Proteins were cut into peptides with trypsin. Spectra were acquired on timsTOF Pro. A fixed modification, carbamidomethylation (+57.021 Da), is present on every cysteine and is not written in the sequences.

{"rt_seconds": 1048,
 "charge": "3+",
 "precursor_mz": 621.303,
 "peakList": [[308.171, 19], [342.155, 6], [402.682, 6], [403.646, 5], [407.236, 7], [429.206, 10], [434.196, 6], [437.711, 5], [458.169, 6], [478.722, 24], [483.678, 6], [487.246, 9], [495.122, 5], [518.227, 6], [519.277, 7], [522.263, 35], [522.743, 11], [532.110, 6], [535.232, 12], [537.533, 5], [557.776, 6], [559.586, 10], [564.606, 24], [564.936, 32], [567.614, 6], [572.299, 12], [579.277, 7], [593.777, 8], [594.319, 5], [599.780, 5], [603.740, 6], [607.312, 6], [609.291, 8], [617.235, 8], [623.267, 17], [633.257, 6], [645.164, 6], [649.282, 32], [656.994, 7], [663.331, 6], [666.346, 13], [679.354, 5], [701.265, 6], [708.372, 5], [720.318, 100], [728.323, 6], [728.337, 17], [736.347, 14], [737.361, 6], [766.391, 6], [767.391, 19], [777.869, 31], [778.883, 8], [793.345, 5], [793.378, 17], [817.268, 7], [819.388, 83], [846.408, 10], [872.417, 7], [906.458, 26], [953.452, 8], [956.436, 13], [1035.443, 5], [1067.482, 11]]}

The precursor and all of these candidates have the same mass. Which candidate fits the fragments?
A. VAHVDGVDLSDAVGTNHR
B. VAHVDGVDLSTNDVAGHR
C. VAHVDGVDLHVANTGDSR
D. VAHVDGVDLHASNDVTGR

C - VAHVDGVDLHVANTGDSR. Matched b and y ions by option: 10 for A, 10 for B, 15 for C and 12 for D.

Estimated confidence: 0.99
Ions assigned:
- 434.196: y4
- 649.282: y6
- 720.318: y7
- 819.388: y8
- 956.436: y9
- 478.722: y9++
- 728.337: y14++
- 777.869: y15++
- 846.408: y16++
- 564.606: y16+++
- 308.171: b3
- 407.236: b4
- 522.263: b5
- 579.277: b6
- 793.378: b8
- 906.458: b9
- 607.312: b12++
- 564.936: y16+++ iso1